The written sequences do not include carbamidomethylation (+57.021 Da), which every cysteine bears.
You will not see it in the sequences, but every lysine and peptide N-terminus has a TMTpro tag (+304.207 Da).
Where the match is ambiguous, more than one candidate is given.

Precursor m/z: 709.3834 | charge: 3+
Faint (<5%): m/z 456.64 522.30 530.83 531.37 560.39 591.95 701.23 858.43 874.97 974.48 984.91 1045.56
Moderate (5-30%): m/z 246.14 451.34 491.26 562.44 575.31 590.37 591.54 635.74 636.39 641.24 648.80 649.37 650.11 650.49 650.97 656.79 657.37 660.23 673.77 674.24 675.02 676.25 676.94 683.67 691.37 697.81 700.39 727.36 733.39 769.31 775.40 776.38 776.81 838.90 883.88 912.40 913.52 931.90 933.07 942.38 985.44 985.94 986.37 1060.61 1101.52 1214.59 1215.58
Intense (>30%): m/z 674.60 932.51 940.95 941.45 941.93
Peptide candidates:
#1 WVPGGGGEGLHTVLTDAR [0.99]
Modified residues: only the fixed ones
Molecular formula: C88[13C]7H149N25[15N]2O28
Precursor mass error: +2.0 ppm
Residues whose order the peaks leave open: P3-G6, G7-G9, L14-D16, A17-R18
Peaks accounted for: y2 at 246.14 | y5 at 575.31 | y6 at 674.60 | y7 at 775.40 | y8 at 912.40 | y16^2 at 769.31 | b1 at 491.26 | b2 at 590.37 | b6 at 858.43 | b9 at 1101.52 | b10 at 1214.59 | b16^2 at 941.45 | y6-17 at 657.37 | b16-18^2 at 931.90 | a2 at 562.44 | b2 13C at 591.54

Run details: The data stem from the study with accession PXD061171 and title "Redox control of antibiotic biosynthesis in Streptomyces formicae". Species of origin: Streptomyces formicae. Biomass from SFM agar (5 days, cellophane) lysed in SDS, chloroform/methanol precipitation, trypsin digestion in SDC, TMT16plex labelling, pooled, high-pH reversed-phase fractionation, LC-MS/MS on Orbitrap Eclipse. Sample conditions: material: whole-cell biomass; medium: SFM agar; time: 5 days growth. The digesting enzyme was trypsin. MS/MS on Orbitrap Eclipse, fragmentation by CID. Fragment tolerance: 0.5 m/z.